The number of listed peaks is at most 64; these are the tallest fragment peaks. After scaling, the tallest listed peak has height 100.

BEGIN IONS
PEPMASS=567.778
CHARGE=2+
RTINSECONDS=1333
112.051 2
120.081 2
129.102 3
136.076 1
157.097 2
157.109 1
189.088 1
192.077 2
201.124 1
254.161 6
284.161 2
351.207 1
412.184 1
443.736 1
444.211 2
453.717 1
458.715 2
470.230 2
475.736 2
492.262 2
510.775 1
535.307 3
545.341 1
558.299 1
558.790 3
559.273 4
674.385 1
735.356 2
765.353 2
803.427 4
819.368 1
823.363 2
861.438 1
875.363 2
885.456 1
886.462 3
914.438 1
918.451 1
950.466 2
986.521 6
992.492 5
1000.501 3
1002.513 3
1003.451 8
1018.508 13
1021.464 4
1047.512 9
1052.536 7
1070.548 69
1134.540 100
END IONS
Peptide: SPM[+15.9949]EEREKL
Confidence in the match: fairly confident, 90%
Could also be: nothing close
Modified residues: oxidation on M3; Bond coverage: 7 of 8; Protein's organism: Homo sapiens; Neutral mass: 1133.541 Da; Order not shown by the fragments: R6-E7
Peak annotations: a2 157.097 | y7-CH4SO 2+ 443.736 | y7 2+ 475.736 | y4 545.341 | y5 674.385 | y6 803.427 | b7 875.363 | y7-CH4SO 886.462 | y7 950.466 | b8 1003.451 | y8 1047.512 | precursor 1134.540

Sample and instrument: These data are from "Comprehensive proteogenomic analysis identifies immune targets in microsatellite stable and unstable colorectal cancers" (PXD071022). Sample species: Homo sapiens. Recorded for this sample: material: primary tumor tissue (colon); clinical group: colorectal adenocarcinoma; extract: HLA class I peptides (W6/32 immunoprecipitation). Prep note: protease digestion skipped. Mass spectrometer: Orbitrap Ascend.